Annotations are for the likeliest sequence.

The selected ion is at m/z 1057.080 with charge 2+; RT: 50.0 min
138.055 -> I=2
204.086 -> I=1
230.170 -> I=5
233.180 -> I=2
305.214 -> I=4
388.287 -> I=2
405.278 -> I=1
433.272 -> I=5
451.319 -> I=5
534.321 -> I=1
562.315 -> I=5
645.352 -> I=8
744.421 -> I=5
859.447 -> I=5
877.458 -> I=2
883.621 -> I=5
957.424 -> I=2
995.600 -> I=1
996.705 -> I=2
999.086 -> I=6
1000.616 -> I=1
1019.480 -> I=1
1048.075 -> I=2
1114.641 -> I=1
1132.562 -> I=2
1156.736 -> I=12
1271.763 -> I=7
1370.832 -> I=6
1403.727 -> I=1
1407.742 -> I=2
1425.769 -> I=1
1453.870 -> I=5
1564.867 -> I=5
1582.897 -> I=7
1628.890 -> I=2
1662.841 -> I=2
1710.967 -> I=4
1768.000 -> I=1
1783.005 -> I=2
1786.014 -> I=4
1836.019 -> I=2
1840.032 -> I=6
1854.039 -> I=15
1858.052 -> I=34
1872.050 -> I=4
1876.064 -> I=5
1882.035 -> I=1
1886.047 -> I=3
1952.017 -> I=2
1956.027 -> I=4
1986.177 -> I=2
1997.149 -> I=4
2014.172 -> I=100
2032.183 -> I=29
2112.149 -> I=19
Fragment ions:
mz,ion
451.319,y1
883.621,y2
996.705,y3
1156.736,y4
1271.763,y5
1370.832,y6
433.272,b1
562.315,b2
957.424,b5
1662.841,b8
1453.870,y7-98
1582.897,y8-98
645.352,b3-98
744.421,b4-98
859.447,b5-98
1019.480,b6-98
1132.562,b7-98
1564.867,b8-98
405.278,a1
534.321,a2
1048.075,precursor-18^2+
305.214,intact tag
Putative IDs: {"(+304.21)-QET(+79.97)VDC(+57.02)LK(+304.21)K(+304.21)": "99%"}
Matched intensity: 26% | Bonds covered: 8 of 8 | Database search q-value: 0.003 | Measured neutral mass: 2112.145 Da | Residues whose order the peaks leave open: none

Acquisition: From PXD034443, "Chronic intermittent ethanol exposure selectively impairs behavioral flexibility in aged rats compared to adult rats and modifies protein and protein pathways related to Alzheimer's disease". Origin (species): Rattus norvegicus. Conditions of this sample: material: hippocampus; time: young adult (8 weeks old at start); tmt mix: ethanol gavage and water gavage rats; fraction: 21. The digestion used trypsin. The instrument was Q Exactive HF.